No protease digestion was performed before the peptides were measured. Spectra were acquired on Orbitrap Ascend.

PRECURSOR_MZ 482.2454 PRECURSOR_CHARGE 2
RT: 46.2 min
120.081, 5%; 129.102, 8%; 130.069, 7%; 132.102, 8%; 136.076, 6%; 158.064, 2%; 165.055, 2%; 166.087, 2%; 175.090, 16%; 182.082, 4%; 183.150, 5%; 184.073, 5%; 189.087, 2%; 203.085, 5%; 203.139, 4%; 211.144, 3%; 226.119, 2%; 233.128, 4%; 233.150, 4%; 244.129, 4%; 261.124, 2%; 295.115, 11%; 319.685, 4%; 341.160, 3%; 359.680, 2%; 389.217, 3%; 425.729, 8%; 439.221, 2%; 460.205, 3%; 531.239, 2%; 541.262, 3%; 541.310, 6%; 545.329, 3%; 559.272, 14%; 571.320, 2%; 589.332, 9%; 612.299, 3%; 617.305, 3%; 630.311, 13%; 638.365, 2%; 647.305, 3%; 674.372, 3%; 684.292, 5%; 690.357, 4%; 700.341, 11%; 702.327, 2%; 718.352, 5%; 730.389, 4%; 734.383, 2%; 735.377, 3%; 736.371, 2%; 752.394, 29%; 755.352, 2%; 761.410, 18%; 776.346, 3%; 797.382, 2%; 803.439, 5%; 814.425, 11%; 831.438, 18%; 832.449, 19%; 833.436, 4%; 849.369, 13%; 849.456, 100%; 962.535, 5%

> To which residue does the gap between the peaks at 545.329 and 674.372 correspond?
The gap is 129.043, which matches glutamate (E), residue mass 129.043.

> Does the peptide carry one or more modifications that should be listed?
No modifications to list.

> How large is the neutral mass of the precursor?
From (m/z − 1.00728) × 2 we get 962.476 Da.

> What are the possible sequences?
MASEDKVAL
Certainty: 99%
Close rivals: n/a

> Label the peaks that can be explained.
y1 = 132.102; a2 = 175.090; b2 = 203.085; y2 = 203.139; y5 = 545.329; y6 = 674.372; y7 = 761.410; y8-H2O = 814.425; y8 = 832.449

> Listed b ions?
b2.

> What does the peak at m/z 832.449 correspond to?
That's y8 at m/z 832.449, in other words the last 8 residues (ASEDKVAL), charge 1+.

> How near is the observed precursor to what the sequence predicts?
The mass error is +2.0 ppm, as the calculated m/z is 482.2444.